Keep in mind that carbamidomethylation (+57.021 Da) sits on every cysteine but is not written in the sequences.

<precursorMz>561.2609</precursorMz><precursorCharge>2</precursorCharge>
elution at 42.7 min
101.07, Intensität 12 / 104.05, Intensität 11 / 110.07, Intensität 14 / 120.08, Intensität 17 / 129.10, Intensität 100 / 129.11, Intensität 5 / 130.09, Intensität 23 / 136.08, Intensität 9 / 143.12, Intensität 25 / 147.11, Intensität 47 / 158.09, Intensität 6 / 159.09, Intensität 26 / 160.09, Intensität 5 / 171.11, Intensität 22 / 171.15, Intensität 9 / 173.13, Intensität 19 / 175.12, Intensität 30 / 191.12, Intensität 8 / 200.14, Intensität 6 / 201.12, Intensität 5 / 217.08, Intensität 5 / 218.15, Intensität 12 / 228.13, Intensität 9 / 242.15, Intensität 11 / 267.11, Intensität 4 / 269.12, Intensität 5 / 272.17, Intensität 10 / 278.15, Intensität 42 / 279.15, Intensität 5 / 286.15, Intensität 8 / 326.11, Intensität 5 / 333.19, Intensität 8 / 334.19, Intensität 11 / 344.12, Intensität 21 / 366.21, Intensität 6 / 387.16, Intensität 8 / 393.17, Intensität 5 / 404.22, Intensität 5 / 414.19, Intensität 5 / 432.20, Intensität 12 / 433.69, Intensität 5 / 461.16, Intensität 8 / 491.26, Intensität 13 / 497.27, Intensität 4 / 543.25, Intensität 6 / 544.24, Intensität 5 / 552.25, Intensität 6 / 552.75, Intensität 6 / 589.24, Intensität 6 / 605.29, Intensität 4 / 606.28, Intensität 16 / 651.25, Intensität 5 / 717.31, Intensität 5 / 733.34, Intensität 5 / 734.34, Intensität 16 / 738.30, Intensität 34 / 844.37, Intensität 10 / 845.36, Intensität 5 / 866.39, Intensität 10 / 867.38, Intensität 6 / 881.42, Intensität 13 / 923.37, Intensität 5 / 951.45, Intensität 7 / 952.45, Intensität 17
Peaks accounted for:
147.11: y1
278.15: y2
393.17: y3
651.25: y5
738.30: y6
866.39: y7
433.69: y7++
844.37: b7
129.10: y1-H2O
130.09: y1-NH3
366.21: b3-H2O
228.13: a2
552.25: precursor-H2O++
552.75: precursor-NH3++
104.05: imm M
Possible sequences: {"[+27.9949]-NLKSEEDMK": 0.90}
Formula: C45H76N12O19S; Intensity explained: 39%; Bond coverage: 6 of 8; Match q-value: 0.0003; Protein's organism: Mus musculus; Precursor neutral mass: 1120.507 Da; Order not shown by the fragments: N1-L2

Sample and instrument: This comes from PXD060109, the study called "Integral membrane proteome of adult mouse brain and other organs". Sampled organism(s): Mus musculus. Conditions of this sample: genotype: wild type; material: heart; extract: integral membrane fraction (carbonate-extracted); time: adult. Protein cleavage by trypsin.